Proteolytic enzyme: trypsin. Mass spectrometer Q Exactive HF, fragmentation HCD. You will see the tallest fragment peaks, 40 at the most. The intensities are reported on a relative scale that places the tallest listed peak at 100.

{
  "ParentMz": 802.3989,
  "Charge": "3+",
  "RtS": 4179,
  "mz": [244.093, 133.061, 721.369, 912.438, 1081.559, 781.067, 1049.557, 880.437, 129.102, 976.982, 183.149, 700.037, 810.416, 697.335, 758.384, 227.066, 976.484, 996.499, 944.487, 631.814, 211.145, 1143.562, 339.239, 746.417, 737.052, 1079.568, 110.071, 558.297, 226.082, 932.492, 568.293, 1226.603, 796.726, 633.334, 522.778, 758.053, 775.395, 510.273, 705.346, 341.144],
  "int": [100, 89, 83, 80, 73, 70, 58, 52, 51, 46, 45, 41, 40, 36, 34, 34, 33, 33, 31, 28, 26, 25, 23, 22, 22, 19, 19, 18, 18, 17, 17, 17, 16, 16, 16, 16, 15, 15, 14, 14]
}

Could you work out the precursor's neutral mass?
Result 2404.175 Da; calc: (m/z − 1.00728) × 3.

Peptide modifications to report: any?
Yes, this peptide has oxidation on M11 and oxidation on M18.

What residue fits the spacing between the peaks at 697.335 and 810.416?
Gap: 113.081 | Match: leucine or isoleucine (L/I) | Residue mass: 113.084

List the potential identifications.
DQPIKPLDHAM[Oxidation]FWIEFVM[Oxidation]R (confident, 99%)

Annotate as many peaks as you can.
110.071: imm H, 183.149: int(PI-CO), 211.145: int(PI), 226.082: b(2)-H2O, 227.066: b(2)-NH3, 244.093: b(2), 339.239: int(PIK), 341.144: b(3), 522.778: b(9)++, 558.297: b(10)++, 568.293: y(4), 631.814: b(11)++, 633.334: y(5)-CH4SO, 697.335: y(5), 705.346: b(12)++, 721.369: y(17)+++, 746.417: y(6)-CH4SO, 781.067: parent-CH4SO+++, 796.726: parent-NH3+++, 810.416: y(6), 880.437: y(14)-CH4SO++, 912.438: y(14)++, 944.487: y(15)-CH4SO++, 976.484: y(15)++, 976.982: y(15)++ isotope, 996.499: y(7), 1049.557: y(17)-CH4SO++, 1079.568: y(8)-CH4SO, 1081.559: y(17)++, 1143.562: y(8), 1226.603: y(9)-CH4SO